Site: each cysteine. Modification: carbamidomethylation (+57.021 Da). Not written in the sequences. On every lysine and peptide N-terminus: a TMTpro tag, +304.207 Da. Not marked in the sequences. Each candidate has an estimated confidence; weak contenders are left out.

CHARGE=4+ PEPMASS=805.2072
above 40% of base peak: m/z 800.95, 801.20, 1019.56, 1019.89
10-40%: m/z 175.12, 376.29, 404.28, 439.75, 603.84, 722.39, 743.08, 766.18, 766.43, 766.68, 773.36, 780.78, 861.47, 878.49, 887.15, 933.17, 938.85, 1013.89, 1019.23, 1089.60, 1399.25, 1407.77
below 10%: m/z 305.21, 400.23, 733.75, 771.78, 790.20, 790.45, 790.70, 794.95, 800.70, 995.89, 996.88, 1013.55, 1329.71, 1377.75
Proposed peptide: VPASQPRPESKPESQIPPQRPQR, 90%
Elemental formula: C128[13C]14H235N39[15N]4O41; Backbone bonds with an ion: 7 of 22; Source protein: Ras GTPase-activating protein-binding protein 1 (G3BP1, Q13283); Taxon: Homo sapiens; Precursor neutral mass: 3216.800 Da
Assigned peaks: y(1) at 175.12; whole tag at 305.21; a(1) at 376.29; y(3) at 400.23; b(1) at 404.28; y(7)^2 at 439.75; y(10)^2 at 603.84; b(15)^3 at 743.08; b(16)^3 at 780.78; precursor-18^4 at 800.70; precursor-17^4 at 800.95; precursor-17^4 M+1 at 801.20; y(7)-17 at 861.47; y(7) at 878.49; y(22)^3 at 938.85; y(16)^2 at 1089.60; y(22)-17^2 at 1399.25; y(22)^2 at 1407.77

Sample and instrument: This one is from Homo sapiens. The sample: material: cells. Digestion enzyme: trypsin. Peptides were fragmented with HCD.